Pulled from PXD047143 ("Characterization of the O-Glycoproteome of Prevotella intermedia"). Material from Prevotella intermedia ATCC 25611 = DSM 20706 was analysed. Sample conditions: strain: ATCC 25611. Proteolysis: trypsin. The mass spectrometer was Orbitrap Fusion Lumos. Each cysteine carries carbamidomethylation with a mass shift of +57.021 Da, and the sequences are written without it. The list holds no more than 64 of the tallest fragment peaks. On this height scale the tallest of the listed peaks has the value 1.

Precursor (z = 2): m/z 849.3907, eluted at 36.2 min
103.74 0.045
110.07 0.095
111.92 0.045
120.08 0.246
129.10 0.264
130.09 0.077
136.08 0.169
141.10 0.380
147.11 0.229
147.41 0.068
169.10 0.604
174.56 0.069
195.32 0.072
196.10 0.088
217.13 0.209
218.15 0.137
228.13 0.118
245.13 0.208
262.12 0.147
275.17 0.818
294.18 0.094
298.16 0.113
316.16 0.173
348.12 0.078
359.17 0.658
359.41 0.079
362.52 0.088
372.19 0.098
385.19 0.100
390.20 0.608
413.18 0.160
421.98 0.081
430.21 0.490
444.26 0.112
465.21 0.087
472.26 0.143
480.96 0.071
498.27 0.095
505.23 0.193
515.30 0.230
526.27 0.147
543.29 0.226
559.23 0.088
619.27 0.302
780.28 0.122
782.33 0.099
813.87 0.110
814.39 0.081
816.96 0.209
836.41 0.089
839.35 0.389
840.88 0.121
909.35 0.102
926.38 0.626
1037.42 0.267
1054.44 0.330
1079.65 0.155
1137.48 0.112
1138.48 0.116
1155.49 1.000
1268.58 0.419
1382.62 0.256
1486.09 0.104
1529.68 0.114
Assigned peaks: 120.08 is imm(F) | 129.10 is y1-H2O+ | 130.09 is y1-NH3+ | 136.08 is imm(Y) | 141.10 is a2+ | 147.11 is y1+ | 169.10 is b2+ | 217.13 is internal PF-CO | 218.15 is y2+ | 228.13 is internal NL | 245.13 is internal PF | 262.12 is internal FN | 275.17 is y3+ | 298.16 is b3-H2O+ | 316.16 is b3+ | 359.17 is internal PFN | 372.19 is y4-H2O+ | 390.20 is y4+ | 413.18 is b4-NH3+ | 430.21 is b4+ | 472.26 is internal PFNL | 505.23 is y5+ | 515.30 is a5+ | 526.27 is b5-NH3+ | 543.29 is b5+ | 619.27 is y6+ | 782.33 is y7+ | 813.87 is y15++ | 839.35 is y8+ | 840.88 is parent-NH3++ | 909.35 is y9-NH3+ | 926.38 is y9+ | 1037.42 is y10-NH3+ | 1054.44 is y10+ | 1137.48 is y11-H2O+ | 1138.48 is y11-H2O+ iso1 | 1155.49 is y11+ | 1268.58 is y12+ | 1382.62 is y13+ | 1529.68 is y14+
Peptide matches:
1) APFNLTQSGYNDN[+0.9840]GAK [confident]
Mods: deamidation on N13
Chemical formula: C73H108N20O27
Monoisotopic mass: 1696.7693 Da
Measured neutral mass: 1696.767 Da